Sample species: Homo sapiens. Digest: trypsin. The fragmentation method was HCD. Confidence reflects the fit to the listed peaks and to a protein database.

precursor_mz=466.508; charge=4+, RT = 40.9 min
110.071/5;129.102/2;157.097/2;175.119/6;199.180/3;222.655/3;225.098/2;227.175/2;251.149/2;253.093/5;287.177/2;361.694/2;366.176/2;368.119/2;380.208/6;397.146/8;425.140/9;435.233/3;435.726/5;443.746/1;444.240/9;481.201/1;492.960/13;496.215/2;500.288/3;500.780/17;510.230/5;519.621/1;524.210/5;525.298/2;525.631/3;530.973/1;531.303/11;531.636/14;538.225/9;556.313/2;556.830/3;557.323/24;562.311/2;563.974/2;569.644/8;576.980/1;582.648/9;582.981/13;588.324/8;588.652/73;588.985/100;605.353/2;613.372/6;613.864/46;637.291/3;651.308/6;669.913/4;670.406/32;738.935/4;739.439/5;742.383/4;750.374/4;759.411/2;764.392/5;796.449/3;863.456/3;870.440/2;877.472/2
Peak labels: 175.12 y1+; 222.66 y3++; 287.18 y4++; 759.41 y6+; 380.21 y6++; 444.24 y7++; 500.78 y8++; 557.32 y9++; 613.86 y10++; 670.41 y11++; 738.94 y12++; 492.96 y12+++; 796.45 y13++; 531.30 y13+++; 569.64 y14+++; 588.65 y15+++; 157.10 b2+; 524.21 b5+; 637.29 b6+; 750.37 b7+; 863.46 b8+; 742.38 y6-NH3+; 870.44 y7-NH3+; 435.23 y7-H2O++; 435.73 y7-NH3++; 605.35 y10-NH3++; 129.10 a2+; 496.22 a5+; 199.18 int LL-CO; 225.10 int DH-CO; 227.18 int LL; 251.15 int HL; 253.09 int DH; 366.18 int DHL; 368.12 int DDH; 425.14 int GDDH; 481.20 int DDHL; 110.07 imm H; 531.64 y13+++ M+1; 588.99 y15+++ M+1; 739.44 y12++ M+1
Sequence: VGDDHLLLLQGEQ[+0.9840]LRR
Estimated probability: 99%
Also possible: nothing close
Intensity explained: 82%
Backbone bonds with an ion: 13 of 15
Protein's organism: Homo sapiens
Neutral mass: 1862.003 Da
Order not shown by the fragments: G11-E12, L14-R15